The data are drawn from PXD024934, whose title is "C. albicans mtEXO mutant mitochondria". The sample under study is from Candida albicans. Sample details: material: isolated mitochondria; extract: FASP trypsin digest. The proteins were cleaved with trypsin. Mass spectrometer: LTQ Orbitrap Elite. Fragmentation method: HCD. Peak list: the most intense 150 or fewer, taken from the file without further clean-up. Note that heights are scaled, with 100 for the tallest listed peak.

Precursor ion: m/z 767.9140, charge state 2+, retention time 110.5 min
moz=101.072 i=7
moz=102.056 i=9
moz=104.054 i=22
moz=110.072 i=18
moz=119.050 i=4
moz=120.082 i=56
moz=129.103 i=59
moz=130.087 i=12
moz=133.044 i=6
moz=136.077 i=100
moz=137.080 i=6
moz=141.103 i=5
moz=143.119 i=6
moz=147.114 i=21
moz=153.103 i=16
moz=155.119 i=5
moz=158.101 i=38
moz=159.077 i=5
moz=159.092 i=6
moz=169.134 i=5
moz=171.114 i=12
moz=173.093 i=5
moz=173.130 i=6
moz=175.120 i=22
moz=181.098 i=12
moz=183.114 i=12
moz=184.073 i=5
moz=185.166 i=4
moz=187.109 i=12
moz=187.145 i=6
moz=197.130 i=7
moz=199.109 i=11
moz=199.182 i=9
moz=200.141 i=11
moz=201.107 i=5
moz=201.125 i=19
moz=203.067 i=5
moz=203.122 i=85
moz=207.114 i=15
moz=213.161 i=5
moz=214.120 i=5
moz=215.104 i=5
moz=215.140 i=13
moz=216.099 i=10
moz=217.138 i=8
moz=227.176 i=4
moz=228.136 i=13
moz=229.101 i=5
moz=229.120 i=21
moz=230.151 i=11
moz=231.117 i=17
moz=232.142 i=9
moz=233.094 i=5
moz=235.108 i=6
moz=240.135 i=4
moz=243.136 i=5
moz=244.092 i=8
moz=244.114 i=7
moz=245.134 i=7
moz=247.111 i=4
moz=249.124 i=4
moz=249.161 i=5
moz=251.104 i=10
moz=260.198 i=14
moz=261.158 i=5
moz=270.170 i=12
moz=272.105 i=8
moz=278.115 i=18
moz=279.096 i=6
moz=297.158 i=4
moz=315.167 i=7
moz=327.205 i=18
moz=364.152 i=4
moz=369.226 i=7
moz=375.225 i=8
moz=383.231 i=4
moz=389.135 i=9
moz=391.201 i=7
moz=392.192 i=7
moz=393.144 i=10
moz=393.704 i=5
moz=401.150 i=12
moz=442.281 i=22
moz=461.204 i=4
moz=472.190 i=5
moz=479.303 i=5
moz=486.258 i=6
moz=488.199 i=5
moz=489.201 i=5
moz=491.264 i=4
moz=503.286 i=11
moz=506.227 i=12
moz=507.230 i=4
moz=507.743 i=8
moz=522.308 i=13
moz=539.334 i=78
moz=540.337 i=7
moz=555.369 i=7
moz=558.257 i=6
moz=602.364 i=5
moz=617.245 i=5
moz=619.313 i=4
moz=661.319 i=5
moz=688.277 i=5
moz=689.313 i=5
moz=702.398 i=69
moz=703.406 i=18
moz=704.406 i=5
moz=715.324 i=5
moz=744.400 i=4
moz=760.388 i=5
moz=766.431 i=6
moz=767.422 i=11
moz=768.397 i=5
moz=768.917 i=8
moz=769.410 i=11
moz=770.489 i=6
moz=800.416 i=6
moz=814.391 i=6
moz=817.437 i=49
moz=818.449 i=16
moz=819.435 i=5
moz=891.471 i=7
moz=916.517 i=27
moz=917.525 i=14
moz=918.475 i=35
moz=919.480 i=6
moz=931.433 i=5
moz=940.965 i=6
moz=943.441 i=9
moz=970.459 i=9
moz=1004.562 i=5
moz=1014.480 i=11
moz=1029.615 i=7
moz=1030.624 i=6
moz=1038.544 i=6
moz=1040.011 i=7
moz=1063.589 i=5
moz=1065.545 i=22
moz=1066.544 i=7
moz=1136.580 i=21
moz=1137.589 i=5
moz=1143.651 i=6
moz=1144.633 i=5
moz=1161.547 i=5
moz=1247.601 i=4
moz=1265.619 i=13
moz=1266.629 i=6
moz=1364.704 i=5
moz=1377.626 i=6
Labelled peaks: 147.114 = y1 +K, 260.198 = y2 +L, 375.225 = y3 +D, 503.286 = y4 +Q, 916.517 = y8, 1143.651 = y10 +NL, 229.120 = b2 +ID, 506.227 = b4 +YN, 619.313 = b5 +L, 129.103 = y1-H2O, 130.087 = y1-NH3, 486.258 = y4-NH3, 800.416 = y7-NH3, 201.125 = a2, 297.158 = internal-VNT-H2O, 315.167 = internal-VNT, 327.205 = internal-NLV, 391.201 = internal-YNL, 393.144 = internal-DYN, 101.072 = imm Q, 136.077 = imm Y, 137.080 = imm Y 13C, 507.230 = b4 13C, 917.525 = y8 13C
Proposed peptide: IDYNLVNTVQDLK
Confidence in the match: very strong
Modifications: none
Precursor mass error: +6.2 ppm
Bond coverage: 8 of 12
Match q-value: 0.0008
From protein: Tlg2p (TLG2, A0A1D8PGJ1)
Residues: 318-330
Neutral mass: 1533.813 Da